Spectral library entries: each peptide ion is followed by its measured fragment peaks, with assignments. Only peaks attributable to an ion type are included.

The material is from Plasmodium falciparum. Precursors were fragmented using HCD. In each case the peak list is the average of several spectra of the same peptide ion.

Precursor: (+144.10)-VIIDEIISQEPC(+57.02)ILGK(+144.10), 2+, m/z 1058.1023
```
133.043	4 "imm(C(cam))"
145.108	51 "intact tag"
201.123	9 "internal-IS"
215.139	6 "internal-EI-CO"
216.098	9 "internal-SQ"
216.182	19 "a1+"
229.118	11 "internal-ID"
243.134	6 "internal-EI"
244.178	54 "b1+"
258.091	17 "internal-PC(+57.02)"
258.108	4 "internal-QE"
291.215	100 "y1+"
329.267	6 "a2+"
342.202	9 "internal-IID"
348.236	61 "y2+"
357.262	64 "b2+"
358.160	10 "internal-IDE"
371.174	18 "internal-PC(+57.02)I"
461.321	46 "y3+"
470.346	28 "b3+"
471.246	7 "internal-IIDE"
484.257	6 "internal-PC(+57.02)IL"
574.406	12 "y4+"
585.374	66 "b4+"
686.424	9 "a5+"
714.416	89 "b5+"
827.500	37 "b6+"
831.489	81 "y6+"
940.586	5 "b7+"
942.521	6 "y7-H2O+"
960.534	8 "y7+"
1071.563	4 "y8-NH3+"
1175.623	15 "y9+"
1288.704	9 "y10+"
```
Probability correct: 0.99

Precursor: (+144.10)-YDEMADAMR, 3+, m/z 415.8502
```
102.056	22 "imm(E)"
104.053	72 "imm(M)"
136.077	72 "imm(Y)"
145.109	35 "intact tag"
158.093	22 "y1-NH3+"
159.077	15 "internal-AD-CO"
175.091	13 "internal-MA-CO"
175.120	71 "y1+"
187.073	17 "internal-AD"
203.086	7 "internal-MA"
258.110	12 "internal-ADA"
280.180	6 "a1+"
289.135	24 "y2-NH3+"
306.162	23 "y2+"
308.176	19 "b1+"
360.173	8 "y3-NH3+"
377.199	80 "y3+"
423.203	100 "b2+"
475.200	6 "y4-NH3+"
492.228	59 "y4+"
524.252	29 "a3+"
552.247	82 "b3+"
563.265	34 "y5+"
683.288	8 "b4+"
```
Probability correct: 0.99

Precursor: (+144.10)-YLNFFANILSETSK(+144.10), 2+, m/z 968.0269
```
136.076	28 "imm(Y)"
145.108	42 "intact tag"
173.128	12 "internal-LS-CO"
183.113	10 "internal-LS-H2O"
201.123	11 "internal-LS"
228.134	9 "internal-LN"
280.178	7 "a1+"
291.215	74 "y1+"
308.173	23 "b1+"
378.247	46 "y2+"
421.255	12 "b2+"
479.295	55 "y3+"
507.305	12 "a3+"
535.299	100 "b3+"
590.325	9 "y4-H2O+"
608.337	22 "y4+"
654.372	44 "a4+"
677.357	8 "y5-H2O+"
682.368	68 "b4+"
695.369	63 "y5+"
801.443	14 "a5+"
808.453	48 "y6+"
829.436	26 "b5+"
900.475	20 "b6+"
921.537	14 "y7+"
959.017	8 "p-H2O++"
1014.517	18 "b7+"
1035.581	19 "y8+"
1106.619	19 "y9+"
1127.602	9 "b8+"
1253.686	20 "y10+"
```
Probability correct: 0.99

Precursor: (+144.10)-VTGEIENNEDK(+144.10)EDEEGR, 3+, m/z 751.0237
```
102.055	23 "imm(E)"
145.108	76 "intact tag"
158.093	15 "y1-NH3+"
159.077	10 "internal-TG"
175.119	29 "y1+"
215.115	9 "y2-NH3+"
216.099	16 "internal-EN-CO"
216.182	24 "a1+"
226.083	15 "internal-EN-H2O"
229.094	36 "internal-NN"
232.141	69 "y2+"
244.094	15 "internal-EN"
244.177	26 "b1+"
288.120	22 "internal-TGE"
345.227	9 "b2+"
361.184	29 "y3+"
402.248	20 "b3+"
472.216	9 "y4-H2O+"
490.227	70 "y4+"
503.296	12 "a4+"
503.751	100 "y7++"
517.275	12 "internal-EDK(+144.10)"
531.291	69 "b4+"
561.264	18 "y8++"
605.254	23 "y5+"
644.376	27 "b5+"
682.808	11 "y10++"
731.317	8 "y11-NH3++"
734.296	15 "y6+"
739.830	27 "y11++"
745.022	22 "p-H2O+++"
745.353	40 "p-NH3+++"
773.419	20 "b6+"
795.346	8 "y12-H2O++"
804.349	20 "y12++"
860.893	25 "y13++"
881.425	14 "b13++"
953.925	28 "y15++"
995.445	12 "y16-H2O++"
995.941	22 "y16-NH3++"
1004.449	74 "y16++"
1006.497	33 "y7+"
1121.524	14 "y8+"
1245.574	8 "b10+"
```
Probability correct: 0.99

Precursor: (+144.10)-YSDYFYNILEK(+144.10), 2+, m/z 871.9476
```
136.076	24 "imm(Y)"
145.109	15 "intact tag"
274.188	4 "y1-NH3+"
278.113	4 "internal-YN"
291.215	67 "y1+"
402.247	26 "y2-H2O+"
420.258	26 "y2+"
492.221	5 "b3-H2O+"
510.232	100 "b3+"
533.342	42 "y3+"
645.300	11 "a4+"
646.426	13 "y4+"
673.296	29 "b4+"
760.470	12 "y5+"
792.365	6 "a5+"
820.364	14 "b5+"
863.441	6 "p-NH3++"
923.531	11 "y6+"
983.432	5 "b6+"
1070.604	5 "y7+"
```
Probability correct: 0.99